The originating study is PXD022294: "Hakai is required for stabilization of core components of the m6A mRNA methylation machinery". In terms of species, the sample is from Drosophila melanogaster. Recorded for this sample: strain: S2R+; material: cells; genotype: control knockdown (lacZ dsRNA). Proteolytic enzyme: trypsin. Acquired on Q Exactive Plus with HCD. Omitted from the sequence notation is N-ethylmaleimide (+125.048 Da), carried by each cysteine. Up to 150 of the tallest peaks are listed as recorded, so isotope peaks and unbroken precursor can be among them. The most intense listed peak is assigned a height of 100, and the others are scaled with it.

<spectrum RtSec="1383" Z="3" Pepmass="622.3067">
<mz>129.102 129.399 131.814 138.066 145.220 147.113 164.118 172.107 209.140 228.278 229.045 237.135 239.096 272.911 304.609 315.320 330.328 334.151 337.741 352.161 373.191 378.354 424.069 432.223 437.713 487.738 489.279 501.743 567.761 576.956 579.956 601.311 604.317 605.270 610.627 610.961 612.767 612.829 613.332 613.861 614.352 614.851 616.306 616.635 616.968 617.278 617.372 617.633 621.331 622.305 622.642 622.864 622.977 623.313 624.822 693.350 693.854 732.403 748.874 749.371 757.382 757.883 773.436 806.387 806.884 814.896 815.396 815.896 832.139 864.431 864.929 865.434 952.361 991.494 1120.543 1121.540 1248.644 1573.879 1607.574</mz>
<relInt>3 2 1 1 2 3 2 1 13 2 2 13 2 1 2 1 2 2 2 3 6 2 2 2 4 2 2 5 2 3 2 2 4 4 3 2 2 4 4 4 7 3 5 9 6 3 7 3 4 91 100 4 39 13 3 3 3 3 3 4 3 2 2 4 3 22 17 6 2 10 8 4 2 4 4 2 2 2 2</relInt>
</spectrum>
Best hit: HVDQHKEQMDKLNSR
Conf.: 0.99
Not ruled out: none found
Calculated monoisotopic mass: 1863.9010 Da
Precursor mass error: -1.5 ppm
Share of listed intensity explained: 82%
Bond coverage: 11 of 14
Measured neutral mass: 1863.898 Da
Order not fixed by the main ion series: L12-R15
Assignments:
precursor^3 isotope 622.642
precursor^3 622.305
precursor^3 2nd isotope 622.977
y13^2 814.896
y13^2 isotope 815.396
b2 237.135
a2 209.140
precursor^3 3rd isotope 623.313
y14^2 864.431
precursor-NH3^3 616.635
y14^2 isotope 864.929
y5 617.372
y13^2 2nd isotope 815.896
precursor-NH3^3 isotope 616.968
b6^2 373.191
precursor-H2O^3 616.306
b8^2 501.743
y9 1120.543
y13-NH3^2 806.387
y12-NH3^2 isotope 749.371
y8 991.494
y14^2 2nd isotope 865.434
b7^2 437.713
y12-NH3^2 748.874
y13-NH3^2 isotope 806.884
y10^2 624.822
y11^2 isotope 693.854
y11^2 693.350
b5 617.278
y12^2 757.382
y6 732.403
b3 352.161
y9 isotope 1121.540
y12^2 isotope 757.883
b3-H2O 334.151
y4 489.279
y10 1248.644
y7^2 432.223
y8-NH3^2 487.738